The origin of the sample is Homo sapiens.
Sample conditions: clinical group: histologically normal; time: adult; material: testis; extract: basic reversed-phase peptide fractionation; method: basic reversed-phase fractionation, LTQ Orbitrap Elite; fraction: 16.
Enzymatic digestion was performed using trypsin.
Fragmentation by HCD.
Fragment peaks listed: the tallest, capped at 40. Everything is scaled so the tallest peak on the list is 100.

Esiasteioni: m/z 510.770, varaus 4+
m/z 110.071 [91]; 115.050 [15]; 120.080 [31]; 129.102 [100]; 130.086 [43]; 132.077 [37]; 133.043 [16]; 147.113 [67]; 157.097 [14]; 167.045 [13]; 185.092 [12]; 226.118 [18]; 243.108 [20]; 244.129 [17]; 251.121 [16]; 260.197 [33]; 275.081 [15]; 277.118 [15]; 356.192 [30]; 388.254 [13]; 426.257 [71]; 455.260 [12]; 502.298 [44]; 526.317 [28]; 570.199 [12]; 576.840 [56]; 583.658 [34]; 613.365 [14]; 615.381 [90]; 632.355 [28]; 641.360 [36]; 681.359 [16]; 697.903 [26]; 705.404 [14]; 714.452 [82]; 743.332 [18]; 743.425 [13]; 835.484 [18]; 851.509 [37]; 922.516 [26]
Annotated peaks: 147.113 -> y1, 260.197 -> y2, 388.254 -> y3, 502.298 -> y4, 615.381 -> y5, 714.452 -> y6, 851.509 -> y7, 426.257 -> y7²⁺, 526.317 -> y9²⁺, 576.840 -> y10²⁺, 641.360 -> y11²⁺, 697.903 -> y12²⁺, 275.081 -> b2, 129.102 -> y1-H2O, 130.086 -> y1-NH3, 632.355 -> y11-H2O²⁺, 243.108 -> NQ internal, 244.129 -> DK internal, 356.192 -> LNQ internal, 455.260 -> VLNQ internal, 110.071 -> imm(H), 133.043 -> imm(C(cam))
Proposed peptide: NC[Carbamidomethyl]QDKLETSLHVLNQIK
ID confidence: very strong
Mods: carbamidomethylation on C2
Monoisotopic mass: 2039.0470 Da
Explained intensity: 74%
Cleavages seen: 12 of 16
Protein match: Nesprin-2 (SYNE2, Q8WXH0)
Residues whose order the peaks leave open: N1-C2, Q3-K5, S9-L10